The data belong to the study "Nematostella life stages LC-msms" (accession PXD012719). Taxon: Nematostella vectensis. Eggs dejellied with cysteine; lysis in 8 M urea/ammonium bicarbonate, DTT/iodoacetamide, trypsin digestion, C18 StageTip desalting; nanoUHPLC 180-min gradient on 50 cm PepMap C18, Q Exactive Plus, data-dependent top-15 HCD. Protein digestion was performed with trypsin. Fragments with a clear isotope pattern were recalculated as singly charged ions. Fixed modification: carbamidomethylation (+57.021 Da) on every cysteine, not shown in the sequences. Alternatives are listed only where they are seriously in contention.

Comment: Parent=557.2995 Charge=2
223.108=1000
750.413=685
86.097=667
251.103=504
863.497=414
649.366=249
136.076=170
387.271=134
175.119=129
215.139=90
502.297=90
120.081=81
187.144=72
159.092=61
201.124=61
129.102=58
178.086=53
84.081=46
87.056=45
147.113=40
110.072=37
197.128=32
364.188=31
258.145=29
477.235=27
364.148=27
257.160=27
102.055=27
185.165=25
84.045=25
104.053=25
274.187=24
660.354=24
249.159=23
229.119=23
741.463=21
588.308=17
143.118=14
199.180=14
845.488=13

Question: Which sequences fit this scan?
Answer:
- SYITFDIVR, 0.99

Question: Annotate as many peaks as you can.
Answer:
mz,ion
175.119,y_1+
274.187,y_2+
387.271,y_3+
502.297,y_4+
649.366,y_5+
750.413,y_6+
863.497,y_7+
251.103,b_2+
364.188,b_3+
257.160,y_2-NH3+
845.488,y_7-H2O+
223.108,a_2+
187.144,int(IT-CO)
197.128,int(IT-H2O)
201.124,int(DI-CO)
215.139,int(IT)
229.119,int(DI)
364.148,int(TFD)
477.235,int(ITFD)
86.097,imm. L/I
120.081,imm. F
136.076,imm. Y